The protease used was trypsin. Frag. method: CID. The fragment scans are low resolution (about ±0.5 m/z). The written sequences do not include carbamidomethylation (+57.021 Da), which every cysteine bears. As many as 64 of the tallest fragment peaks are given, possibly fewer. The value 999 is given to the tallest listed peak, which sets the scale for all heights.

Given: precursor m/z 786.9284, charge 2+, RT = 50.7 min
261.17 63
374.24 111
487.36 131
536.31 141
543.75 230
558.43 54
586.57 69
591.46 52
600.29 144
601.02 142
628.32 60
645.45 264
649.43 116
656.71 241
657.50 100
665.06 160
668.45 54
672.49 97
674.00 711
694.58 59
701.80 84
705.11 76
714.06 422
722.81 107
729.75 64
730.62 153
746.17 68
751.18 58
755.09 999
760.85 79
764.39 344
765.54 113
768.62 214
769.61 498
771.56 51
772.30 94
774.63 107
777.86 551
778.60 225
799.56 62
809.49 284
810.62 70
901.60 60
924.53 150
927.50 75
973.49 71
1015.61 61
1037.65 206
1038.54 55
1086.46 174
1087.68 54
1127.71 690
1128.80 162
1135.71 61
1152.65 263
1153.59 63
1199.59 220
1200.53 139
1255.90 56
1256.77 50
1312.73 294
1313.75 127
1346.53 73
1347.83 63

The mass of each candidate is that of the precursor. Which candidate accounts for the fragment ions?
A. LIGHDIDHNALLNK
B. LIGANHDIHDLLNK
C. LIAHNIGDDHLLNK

The peptide is LIGHDIDHNALLNK (A). Match counts for b and y ions: 25 for A, 14 for B and 13 for C.

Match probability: 99%
Fragment ions: 674.00 -> y12²⁺, 777.86 -> precursor-H2O²⁺, 714.06 -> b13²⁺, 764.39 -> b7, 1312.73 -> b12, 809.49 -> y7, 645.45 -> y11²⁺, 1152.65 -> y10, 543.75 -> b10²⁺, 1199.59 -> b11, 1037.65 -> y9, 1086.46 -> b10, 665.06 -> y12-H2O²⁺, 730.62 -> y13²⁺, 924.53 -> y8, 600.29 -> b11²⁺, 536.31 -> b5, 1200.53 -> b11 M+1, 487.36 -> y4, 1313.75 -> b12 M+1, 649.43 -> b6, 765.54 -> b7 M+1, 374.24 -> y3, 672.49 -> y6, 810.62 -> y7 M+1, 261.17 -> y2, 1153.59 -> y10 M+1, 1015.61 -> b9, 1135.71 -> y10-NH3, 901.60 -> b8, 1038.54 -> y9 M+1, 558.43 -> y5